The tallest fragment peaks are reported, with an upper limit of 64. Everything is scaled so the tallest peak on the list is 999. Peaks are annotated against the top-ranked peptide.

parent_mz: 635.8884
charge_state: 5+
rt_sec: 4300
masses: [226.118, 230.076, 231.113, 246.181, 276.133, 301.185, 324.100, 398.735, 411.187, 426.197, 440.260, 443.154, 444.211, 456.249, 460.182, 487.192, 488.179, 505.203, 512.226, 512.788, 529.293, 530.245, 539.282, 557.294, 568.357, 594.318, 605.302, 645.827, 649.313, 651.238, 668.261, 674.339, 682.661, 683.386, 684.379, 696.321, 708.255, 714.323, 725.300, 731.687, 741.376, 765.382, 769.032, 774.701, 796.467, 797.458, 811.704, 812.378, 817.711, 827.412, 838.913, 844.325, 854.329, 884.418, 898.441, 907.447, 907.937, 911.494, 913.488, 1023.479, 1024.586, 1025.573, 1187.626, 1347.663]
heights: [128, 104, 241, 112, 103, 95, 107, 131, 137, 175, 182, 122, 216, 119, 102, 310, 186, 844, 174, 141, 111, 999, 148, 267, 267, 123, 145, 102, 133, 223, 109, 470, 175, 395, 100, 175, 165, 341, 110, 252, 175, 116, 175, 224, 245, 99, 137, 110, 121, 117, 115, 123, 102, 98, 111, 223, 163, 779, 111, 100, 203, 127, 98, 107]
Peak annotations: 505.203 is b4, 911.494 is y8, 674.339 is y12^2+, 683.386 is y6, 487.192 is b4-H2O, 568.357 is y5, 731.687 is y19^3+, 796.467 is y7, 774.701 is y20^3+, 651.238 is b5-NH3, 907.447 is y16^2+, 1024.586 is y9, 488.179 is b4-NH3, 440.260 is y4, 682.661 is y18^3+, 708.255 is b6-NH3, 605.302 is y16^3+, 512.788 is y9^2+, 398.735 is y7^2+, 594.318 is y10^2+, 817.711 is y21^3+, 456.249 is y8^2+, 838.913 is y15^2+, 246.181 is y2, 898.441 is y16-H2O^2+, 668.261 is b5, 324.100 is internal-GCY, 1347.663 is y12, 230.076 is internal-DN, 276.133 is b2, 645.827 is y11^2+, 854.329 is b7, 1023.479 is y18^2+, 1187.626 is y10
Assignment: QFDNYGEEFTMHDTIGCYLDIDKGHVK (confidence 0.99)
Modified residues: none
Theoretical neutral mass: 3174.4063 Da
Error: -0.2 ppm
Intensity explained: 57%
Backbone bonds with an ion: 19 of 26
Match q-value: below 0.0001
Protein match: ATP-dependent RNA helicase DDX1 (Ddx1, Q91VR5)
Position in protein: 178-204
Organism: Mus musculus
Measured neutral mass: 3174.406 Da
Order taken from the database: Q1-F2, D3-N4, T10-M11, D13-I15, G24-H25, V26-K27

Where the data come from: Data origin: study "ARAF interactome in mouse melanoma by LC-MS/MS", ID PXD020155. The sample analysed here came from Mus musculus. The sample: strain: NRAS-mutated mouse melanoma cells; material: cultured melanoma cells; medium: HAM F-12 with 10% fetal bovine serum; extract: anti-ARAF immunoprecipitation, on-bead tryptic digest. The enzyme used for digestion was trypsin. Fragment spectra were generated by HCD and measured on Q Exactive HF-X.